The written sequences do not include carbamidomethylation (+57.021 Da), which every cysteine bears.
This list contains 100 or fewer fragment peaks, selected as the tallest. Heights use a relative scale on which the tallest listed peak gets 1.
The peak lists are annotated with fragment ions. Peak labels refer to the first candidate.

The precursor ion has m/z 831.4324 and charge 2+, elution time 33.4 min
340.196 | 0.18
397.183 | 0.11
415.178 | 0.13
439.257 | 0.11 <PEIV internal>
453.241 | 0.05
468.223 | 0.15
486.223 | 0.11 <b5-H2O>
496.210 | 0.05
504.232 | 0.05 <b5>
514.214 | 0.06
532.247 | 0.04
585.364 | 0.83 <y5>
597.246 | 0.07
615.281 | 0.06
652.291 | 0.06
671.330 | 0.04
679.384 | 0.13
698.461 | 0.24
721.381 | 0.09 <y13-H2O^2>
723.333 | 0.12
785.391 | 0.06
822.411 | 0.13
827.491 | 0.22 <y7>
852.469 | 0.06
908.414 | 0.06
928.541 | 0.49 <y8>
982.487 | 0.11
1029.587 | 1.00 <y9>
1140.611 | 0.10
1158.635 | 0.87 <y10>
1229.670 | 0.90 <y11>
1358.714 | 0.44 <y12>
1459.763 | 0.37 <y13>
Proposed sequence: TTTEAETTELPEIVK
Probability correct: 0.99
Mods: none
Chemical formula: C71H120N16O29
Theoretical neutral mass: 1660.8407 Da
Precursor mass error: +5.7 ppm
Explained intensity: 73%
Cleavages seen: 8 of 14
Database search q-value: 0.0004
Specificity: one end was not made by the enzyme
Order taken from the database: E9-L10, P11-K15

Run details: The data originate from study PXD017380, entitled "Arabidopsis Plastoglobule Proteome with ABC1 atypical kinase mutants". The analysed material came from Arabidopsis thaliana. Conditions of this sample: strain: Col-0; time: 2.5 weeks growth; medium: soil, 16 hour photoperiod. The protease here was trypsin. The instrument in this experiment was Q Exactive.